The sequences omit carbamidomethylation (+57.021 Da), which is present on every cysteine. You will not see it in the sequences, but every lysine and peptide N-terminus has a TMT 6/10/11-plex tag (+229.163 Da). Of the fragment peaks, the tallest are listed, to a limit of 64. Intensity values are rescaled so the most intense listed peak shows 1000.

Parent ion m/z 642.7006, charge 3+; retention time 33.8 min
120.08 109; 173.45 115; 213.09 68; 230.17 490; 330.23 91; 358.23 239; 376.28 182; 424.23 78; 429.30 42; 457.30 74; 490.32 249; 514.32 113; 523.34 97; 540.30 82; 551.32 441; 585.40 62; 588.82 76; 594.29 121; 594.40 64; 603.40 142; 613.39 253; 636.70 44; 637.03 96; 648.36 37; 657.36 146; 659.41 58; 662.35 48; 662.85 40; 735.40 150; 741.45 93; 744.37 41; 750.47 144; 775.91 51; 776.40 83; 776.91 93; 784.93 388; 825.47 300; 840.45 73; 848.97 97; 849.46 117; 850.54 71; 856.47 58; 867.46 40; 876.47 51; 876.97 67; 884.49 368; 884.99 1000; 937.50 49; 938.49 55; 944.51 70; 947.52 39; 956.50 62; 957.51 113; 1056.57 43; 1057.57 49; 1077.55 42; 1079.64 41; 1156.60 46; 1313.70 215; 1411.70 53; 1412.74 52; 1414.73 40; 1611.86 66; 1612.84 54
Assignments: nothing assigned
Leading candidate: unassigned
Observed mass: 1925.080 Da

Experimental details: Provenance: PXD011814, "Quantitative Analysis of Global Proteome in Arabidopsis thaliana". Biological source: Arabidopsis thaliana. The sample: material: seedling. The proteins underwent trypsin digestion. The instrument was Q Exactive, and the fragmentation method was HCD.